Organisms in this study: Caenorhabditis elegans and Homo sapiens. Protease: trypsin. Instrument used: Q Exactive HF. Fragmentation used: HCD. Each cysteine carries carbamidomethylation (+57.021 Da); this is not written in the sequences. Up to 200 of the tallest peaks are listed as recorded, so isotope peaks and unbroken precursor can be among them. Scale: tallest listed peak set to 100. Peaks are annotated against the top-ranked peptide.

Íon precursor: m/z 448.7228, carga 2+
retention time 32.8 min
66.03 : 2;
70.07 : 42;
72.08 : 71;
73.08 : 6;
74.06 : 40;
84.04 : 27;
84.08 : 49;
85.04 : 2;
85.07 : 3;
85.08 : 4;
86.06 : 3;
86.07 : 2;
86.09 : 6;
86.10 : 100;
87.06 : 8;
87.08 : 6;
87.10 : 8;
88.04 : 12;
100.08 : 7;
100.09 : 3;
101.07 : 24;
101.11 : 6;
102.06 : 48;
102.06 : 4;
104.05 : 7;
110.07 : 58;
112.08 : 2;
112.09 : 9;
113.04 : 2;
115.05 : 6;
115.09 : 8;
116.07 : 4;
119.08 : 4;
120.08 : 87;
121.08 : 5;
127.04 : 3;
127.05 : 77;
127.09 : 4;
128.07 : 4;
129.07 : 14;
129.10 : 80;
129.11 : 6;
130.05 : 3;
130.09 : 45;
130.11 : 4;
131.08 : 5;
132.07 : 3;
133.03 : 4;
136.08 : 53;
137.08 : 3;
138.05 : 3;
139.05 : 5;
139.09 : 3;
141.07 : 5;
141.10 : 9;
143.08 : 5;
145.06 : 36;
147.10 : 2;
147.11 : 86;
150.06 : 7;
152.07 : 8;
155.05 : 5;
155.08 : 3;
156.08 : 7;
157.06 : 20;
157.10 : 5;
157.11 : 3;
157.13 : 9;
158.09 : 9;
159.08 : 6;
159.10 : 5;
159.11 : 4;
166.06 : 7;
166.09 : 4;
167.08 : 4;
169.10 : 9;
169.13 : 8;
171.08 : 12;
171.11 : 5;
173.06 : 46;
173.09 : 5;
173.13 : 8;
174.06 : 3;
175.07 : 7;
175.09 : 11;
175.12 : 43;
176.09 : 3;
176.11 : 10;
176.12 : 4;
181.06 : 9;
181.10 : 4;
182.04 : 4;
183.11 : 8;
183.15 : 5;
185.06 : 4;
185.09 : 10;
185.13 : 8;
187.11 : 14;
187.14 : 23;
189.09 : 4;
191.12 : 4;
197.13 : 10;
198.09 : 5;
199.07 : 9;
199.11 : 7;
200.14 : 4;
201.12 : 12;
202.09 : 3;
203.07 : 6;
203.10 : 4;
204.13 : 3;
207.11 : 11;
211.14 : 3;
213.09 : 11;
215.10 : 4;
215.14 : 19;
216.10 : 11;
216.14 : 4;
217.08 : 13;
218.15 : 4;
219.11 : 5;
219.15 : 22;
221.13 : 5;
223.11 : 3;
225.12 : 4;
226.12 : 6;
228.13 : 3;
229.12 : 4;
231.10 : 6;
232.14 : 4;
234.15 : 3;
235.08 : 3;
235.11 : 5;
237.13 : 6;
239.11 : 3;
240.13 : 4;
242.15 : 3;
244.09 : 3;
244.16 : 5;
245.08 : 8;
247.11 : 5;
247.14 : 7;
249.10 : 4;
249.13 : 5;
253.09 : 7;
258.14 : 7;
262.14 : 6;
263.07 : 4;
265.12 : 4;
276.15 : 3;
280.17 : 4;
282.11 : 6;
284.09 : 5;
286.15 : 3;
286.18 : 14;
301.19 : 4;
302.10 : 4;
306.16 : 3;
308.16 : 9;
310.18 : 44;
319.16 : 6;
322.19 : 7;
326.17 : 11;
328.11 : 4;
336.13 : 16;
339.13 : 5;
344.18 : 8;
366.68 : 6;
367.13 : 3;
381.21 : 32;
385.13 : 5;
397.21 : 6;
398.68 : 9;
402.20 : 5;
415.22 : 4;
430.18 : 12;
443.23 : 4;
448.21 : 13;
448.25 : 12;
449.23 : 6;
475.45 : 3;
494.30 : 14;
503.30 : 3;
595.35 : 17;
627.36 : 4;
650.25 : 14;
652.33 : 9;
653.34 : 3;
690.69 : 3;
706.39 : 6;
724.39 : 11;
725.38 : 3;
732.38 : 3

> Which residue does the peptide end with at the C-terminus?
K (lysine).

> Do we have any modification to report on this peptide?
None.

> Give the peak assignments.
74.06 [imm T]; 84.04 [imm E-H2O]; 84.08 [imm K-NH3]; 85.08 [imm K-NH3 isotope]; 86.10 [imm L/I]; 87.10 [imm L/I isotope]; 88.04 [imm D]; 101.11 [imm K]; 102.06 [imm E]; 129.10 [y1-H2O]; 130.09 [y1-NH3]; 136.08 [imm Y]; 137.08 [imm Y isotope]; 145.06 [a2]; 147.11 [y1]; 155.05 [b2-H2O]; 173.06 [b2]; 174.06 [b2 isotope]; 284.09 [b3-H2O]; 286.18 [internal TLA]; 302.10 [b3]; 310.18 [y2]; 326.17 [internal ETL-H2O]; 344.18 [internal ETL]; 381.21 [y3]; 385.13 [b4-H2O]; 415.22 [internal ETLA]; 494.30 [y4]; 595.35 [y5]; 706.39 [y6-H2O]; 724.39 [y6]

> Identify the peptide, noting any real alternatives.
GDETLAYK - 0.99

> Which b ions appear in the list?
b2 and b3.

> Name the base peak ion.
What appears at m/z 86.10 is imm L/I, namely the immonium ion of leucine or isoleucine.